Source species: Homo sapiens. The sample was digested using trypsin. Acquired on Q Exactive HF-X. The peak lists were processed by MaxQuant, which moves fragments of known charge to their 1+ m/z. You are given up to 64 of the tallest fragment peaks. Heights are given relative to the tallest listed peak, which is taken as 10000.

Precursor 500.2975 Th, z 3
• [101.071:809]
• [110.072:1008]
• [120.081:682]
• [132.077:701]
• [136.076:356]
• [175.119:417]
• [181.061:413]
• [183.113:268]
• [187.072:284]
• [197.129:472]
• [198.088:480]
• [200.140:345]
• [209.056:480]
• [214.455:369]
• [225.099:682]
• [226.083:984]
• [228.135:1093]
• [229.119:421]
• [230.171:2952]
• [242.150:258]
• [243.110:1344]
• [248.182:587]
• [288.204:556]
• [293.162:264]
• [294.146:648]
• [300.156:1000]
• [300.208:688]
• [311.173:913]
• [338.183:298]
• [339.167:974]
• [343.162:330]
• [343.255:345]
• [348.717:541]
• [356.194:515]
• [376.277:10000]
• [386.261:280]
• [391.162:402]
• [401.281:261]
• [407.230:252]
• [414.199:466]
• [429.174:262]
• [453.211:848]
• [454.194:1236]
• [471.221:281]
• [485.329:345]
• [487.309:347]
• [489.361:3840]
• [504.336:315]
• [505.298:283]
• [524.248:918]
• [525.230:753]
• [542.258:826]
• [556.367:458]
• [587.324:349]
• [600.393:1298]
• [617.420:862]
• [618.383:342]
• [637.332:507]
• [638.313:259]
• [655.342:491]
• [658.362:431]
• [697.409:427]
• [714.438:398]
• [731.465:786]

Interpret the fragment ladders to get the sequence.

Precursor neutral mass is 1497.871 Da (m/z 500.2975, charge state 3+).

Series: y; read from: C-terminus; start: water plus a proton (19.018):
y1 376.277: +357.259 = K(+229.16)
y2 489.361: +113.084 = L/I
y3 617.420: +128.059 = Q
y4 731.465: +114.045 = N
Spacing between the final y ion and MH+: 767.41 = an unassigned stretch

Series: b; read from: N-terminus; start: a proton (1.007):
b2 243.110: +242.103 = possibly N + Q
b3 356.194: +113.084 = L/I
b4 471.221: +115.027 = D
b5 542.258: +71.037 = A
b6 655.342: +113.084 = L/I

From b 655.342, y 731.465 and the neutral mass: 113.08 = L/I

These steps get as far as (242.103 Da)LDALLNQLK(tmt), leaving the gaps open. Read L as L or I.

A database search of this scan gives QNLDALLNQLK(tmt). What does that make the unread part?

242.103 Da is QN, whose residues add up to 242.102.
Peptide mass: 1497.872 Da (calculated).

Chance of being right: 99%
What each peak is: 376.277 (y1), 489.361 (y2), 230.171 (tag ion), 243.110 (b2), 600.393 (y3-NH3), 454.194 (b4-NH3), 228.135 (int NL), 300.156 (int LDA), 226.083 (b2-NH3), 339.167 (b3-NH3), 524.248 (b5-H2O), 617.420 (y3), 453.211 (b4-H2O), 542.258 (b5), 101.071 (a1), 731.465 (y4), 525.230 (b5-NH3), 225.099 (b2-H2O), 356.194 (b3), 637.332 (b6-H2O), 655.342 (b6), 414.199 (int NLDA), 229.119 (int LD), 714.438 (y4-NH3), 200.140 (int NL-CO), 343.162 (int NLD), 338.183 (b3-H2O), 187.072 (int DA), 471.221 (b4), 638.313 (b6-NH3), 242.150 (int QL)